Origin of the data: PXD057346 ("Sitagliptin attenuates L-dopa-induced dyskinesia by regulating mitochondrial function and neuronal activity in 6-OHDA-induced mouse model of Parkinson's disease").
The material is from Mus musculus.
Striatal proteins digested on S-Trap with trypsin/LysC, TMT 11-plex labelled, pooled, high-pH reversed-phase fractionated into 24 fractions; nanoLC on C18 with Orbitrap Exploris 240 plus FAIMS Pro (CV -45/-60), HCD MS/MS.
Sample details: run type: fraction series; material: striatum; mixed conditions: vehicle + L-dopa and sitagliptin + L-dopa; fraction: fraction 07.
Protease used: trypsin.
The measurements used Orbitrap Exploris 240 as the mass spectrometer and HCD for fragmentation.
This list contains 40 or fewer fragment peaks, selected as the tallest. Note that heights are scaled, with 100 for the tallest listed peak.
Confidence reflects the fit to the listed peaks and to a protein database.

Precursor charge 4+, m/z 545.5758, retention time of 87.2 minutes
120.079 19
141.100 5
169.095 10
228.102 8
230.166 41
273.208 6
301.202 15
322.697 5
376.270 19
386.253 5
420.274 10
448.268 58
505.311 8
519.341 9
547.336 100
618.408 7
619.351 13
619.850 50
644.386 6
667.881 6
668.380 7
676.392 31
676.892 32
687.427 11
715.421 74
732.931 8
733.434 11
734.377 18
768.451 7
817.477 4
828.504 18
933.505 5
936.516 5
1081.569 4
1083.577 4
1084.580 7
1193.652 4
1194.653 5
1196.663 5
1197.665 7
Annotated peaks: immonium F (120.079); int(PA-CO) (141.100); int(PA) (169.095); cleaved tag (230.166); a1 (273.208); b1 (301.202); y1 (376.270); a2 (420.274); b2 (448.268); y2 (505.311); a3 (519.341); b3 (547.336); int(LFK[TMT6plex]) (618.408); y3 (619.351); y6^2 (619.850); b4 (644.386); y7-NH3^2 (667.881); y7-NH3^2 iso1 (668.380); y7^2 (676.392); y7^2 iso1 (676.892); a5 (687.427); b5 (715.421); y8^2 (732.931); int(LFK[TMT6plex]D) (733.434); y4 (734.377); y9^2 (768.451); b6 (828.504)
Ranked matches:
#1 [TMT6plex]-AFVPAILFK[TMT6plex]DNEK[TMT6plex] | 99%
Monoisotopic mass: 2178.3021 Da
Precursor error: -12.8 ppm
Source protein: Regulator of nonsense transcripts 2 (Upf2, A2AT37)
Species: Mus musculus
Measured neutral mass: 2178.274 Da
Residues the ladder does not order: F8-K9